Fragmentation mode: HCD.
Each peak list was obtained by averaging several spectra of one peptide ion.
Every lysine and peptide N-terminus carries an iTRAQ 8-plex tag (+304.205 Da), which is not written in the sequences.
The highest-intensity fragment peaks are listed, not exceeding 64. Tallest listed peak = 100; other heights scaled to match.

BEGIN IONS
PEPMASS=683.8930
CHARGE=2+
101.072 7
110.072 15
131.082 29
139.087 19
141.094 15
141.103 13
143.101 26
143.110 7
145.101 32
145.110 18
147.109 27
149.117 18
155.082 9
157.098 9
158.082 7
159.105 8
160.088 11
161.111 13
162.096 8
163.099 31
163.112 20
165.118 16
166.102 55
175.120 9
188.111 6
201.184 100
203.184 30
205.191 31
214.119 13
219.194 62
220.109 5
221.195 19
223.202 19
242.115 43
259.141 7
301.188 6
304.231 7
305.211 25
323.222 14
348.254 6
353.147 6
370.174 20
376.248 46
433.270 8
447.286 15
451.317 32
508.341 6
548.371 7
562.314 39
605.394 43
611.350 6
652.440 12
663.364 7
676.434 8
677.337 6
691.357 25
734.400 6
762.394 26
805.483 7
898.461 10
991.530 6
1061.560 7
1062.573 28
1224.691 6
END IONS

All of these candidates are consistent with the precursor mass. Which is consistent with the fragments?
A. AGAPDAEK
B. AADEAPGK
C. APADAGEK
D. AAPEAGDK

B, namely AADEAPGK. The counts of b and y ions that match are 4 for A, 11 for B, 3 for C and 4 for D.

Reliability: 0.99
Fragment assignments:
cleaved tag	305.21
a1	348.25
b1	376.25
b2	447.29
y1	451.32
y2	508.34
b3	562.31
y3	605.39
a4	663.36
y4	676.43
b4	691.36
a5	734.40
b5	762.39
y5	805.48
b7-H2O	898.46
y7	991.53